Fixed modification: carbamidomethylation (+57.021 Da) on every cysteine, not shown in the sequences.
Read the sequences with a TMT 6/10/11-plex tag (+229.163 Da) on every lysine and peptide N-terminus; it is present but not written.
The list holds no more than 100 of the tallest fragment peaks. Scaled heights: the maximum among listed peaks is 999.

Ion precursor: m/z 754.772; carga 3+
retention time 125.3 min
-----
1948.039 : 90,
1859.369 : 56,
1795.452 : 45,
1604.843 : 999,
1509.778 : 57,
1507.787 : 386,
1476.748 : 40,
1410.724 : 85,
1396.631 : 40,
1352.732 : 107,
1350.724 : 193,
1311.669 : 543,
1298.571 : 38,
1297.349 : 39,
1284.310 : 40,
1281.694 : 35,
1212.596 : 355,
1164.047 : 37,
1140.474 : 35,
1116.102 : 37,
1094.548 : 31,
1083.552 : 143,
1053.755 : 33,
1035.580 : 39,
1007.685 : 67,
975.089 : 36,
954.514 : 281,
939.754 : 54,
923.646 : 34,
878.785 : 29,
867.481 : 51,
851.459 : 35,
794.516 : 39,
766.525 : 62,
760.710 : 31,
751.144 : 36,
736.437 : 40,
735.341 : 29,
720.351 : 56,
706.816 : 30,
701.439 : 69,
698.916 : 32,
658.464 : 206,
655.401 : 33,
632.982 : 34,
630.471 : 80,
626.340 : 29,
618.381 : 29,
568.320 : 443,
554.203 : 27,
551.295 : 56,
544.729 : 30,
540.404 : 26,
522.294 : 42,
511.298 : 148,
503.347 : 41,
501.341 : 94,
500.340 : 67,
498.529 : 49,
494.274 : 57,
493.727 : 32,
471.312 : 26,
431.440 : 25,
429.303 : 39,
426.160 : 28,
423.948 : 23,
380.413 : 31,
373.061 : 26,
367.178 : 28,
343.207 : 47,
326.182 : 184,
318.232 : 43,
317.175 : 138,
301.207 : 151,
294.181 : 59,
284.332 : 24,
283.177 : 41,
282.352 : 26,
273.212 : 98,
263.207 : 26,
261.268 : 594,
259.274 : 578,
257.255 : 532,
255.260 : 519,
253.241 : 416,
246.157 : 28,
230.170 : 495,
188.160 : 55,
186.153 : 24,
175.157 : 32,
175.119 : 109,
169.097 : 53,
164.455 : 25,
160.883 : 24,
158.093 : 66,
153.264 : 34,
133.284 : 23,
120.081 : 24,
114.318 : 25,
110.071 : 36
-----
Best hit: AKPPVVEESIWGPAPAR
Probability correct: 0.99
Modified residues: only the fixed ones
Theoretical neutral mass: 2261.2938 Da
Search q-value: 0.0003
Protein match: PERQ amino acid-rich with GYF domain-containing protein (MGAL_10B014791, A0A8B6E2A2)
Residues: 1181-1197
Organism: Mytilus galloprovincialis
Stretches of unproven order: I10-W11, P13-A14
Ions assigned: 1604.843 [y15], 1311.669 [y12], 230.170 [intact tag], 568.320 [y6], 1507.787 [y14], 1212.596 [y11], 954.514 [y9], 658.464 [b2], 326.182 [y3-NH3], 301.207 [b1], 511.298 [y5], 1083.552 [y10], 175.119 [y1], 273.212 [a1], 1410.724 [y13], 630.471 [a2], 158.093 [y1-NH3], 294.181 [int. PPV], 494.274 [y5-NH3], 551.295 [y6-NH3], 169.097 [int. PA], 867.481 [y8], 343.207 [y3], 522.294 [int. PPVVE], 246.157 [y2]

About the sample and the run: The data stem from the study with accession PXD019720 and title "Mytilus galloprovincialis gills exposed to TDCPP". Species: Mytilus galloprovincialis. Experimental condition: run type: fraction series; material: gills; mixed conditions: control, solvent control (acetone) and TDCPP 10 µg/L at 7 and 28 days; extract: high pH reversed-phase peptide fraction; fraction: fraction 6. Digestion of the proteins employed trypsin. For these measurements the instrument was LTQ Orbitrap Elite.